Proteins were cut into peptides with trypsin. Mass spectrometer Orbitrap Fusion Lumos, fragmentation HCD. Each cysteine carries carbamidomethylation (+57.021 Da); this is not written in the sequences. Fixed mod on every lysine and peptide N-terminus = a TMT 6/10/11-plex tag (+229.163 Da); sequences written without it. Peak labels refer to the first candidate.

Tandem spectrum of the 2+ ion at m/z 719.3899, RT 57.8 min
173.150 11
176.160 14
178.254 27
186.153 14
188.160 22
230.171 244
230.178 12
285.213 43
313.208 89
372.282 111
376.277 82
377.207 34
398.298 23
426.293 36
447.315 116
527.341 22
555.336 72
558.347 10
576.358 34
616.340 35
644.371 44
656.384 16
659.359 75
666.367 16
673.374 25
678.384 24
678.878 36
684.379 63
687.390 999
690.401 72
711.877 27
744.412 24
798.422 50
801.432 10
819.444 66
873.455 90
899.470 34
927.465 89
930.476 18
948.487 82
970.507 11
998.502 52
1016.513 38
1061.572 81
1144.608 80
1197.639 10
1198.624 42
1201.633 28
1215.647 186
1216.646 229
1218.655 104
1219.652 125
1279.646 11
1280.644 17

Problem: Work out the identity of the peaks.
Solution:
ion	m/z
y1 +K	376.277
y2 +A	447.315
y3 +E	576.358
y4 +N	690.401
y5 +E	819.444
y6 +E	948.487
y7 +I	1061.572
b1 +M(ox)	377.207
y3-H2O	558.347
y4-NH3	673.374
y5-H2O	801.432
y6-H2O	930.476
b2-CH4SO	426.293
b3-CH4SO	555.336
b4-CH4SO	684.379
b5-CH4SO	798.422
b6-CH4SO	927.465
b7-CH4SO	998.502
p-CH4SO++	687.390
intact tag	230.171

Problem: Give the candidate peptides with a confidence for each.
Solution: M(ox)IEENEAK
Est. probability: 99%
Runners-up: none found